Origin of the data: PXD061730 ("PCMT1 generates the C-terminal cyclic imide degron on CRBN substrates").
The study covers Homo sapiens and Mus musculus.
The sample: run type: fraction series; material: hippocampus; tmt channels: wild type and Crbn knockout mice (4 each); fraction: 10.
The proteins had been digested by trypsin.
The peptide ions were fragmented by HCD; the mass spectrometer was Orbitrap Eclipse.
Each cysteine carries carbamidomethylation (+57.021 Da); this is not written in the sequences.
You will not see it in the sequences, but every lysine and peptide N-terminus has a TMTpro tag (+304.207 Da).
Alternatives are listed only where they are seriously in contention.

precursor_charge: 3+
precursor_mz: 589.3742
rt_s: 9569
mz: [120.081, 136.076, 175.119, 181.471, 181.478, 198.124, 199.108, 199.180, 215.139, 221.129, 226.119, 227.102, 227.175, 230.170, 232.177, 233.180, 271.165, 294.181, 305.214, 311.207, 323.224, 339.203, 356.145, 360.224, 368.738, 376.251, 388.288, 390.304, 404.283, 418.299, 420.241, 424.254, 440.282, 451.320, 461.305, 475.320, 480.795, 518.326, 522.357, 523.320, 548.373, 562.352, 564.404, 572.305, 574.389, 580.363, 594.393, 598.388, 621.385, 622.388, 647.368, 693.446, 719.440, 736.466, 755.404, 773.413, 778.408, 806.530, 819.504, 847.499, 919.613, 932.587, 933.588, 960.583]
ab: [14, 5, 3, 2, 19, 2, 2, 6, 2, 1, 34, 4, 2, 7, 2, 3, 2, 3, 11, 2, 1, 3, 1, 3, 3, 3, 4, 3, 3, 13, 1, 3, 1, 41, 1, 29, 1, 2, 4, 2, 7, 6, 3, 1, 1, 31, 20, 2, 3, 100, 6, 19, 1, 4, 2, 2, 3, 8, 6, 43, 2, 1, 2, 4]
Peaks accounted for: 451.32 (y1 +K); 580.36 (y2 +E); 693.45 (y3 +L); 806.53 (y4 +L); 919.61 (y5 +I); 418.30 (b1 +L); 475.32 (b2 +G); 622.39 (b3 +F); 719.44 (b4 +P); 847.50 (b5 +Q); 960.58 (b6 +I); 562.35 (y2-H2O); 390.30 (a1); 594.39 (a3); 819.50 (a5); 932.59 (a6); 198.12 (int. PQ-CO); 199.18 (int. IL-CO); 226.12 (int. PQ); 227.18 (int. IL); 339.20 (int. PQI); 120.08 (imm. F); 305.21 (whole tag)
Candidate: LGFPQILLEK
Match confidence: near certain, 99%
PTMs: only the fixed ones
Precursor mass error: +0.5 ppm
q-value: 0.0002
Residues the ladder does not order: none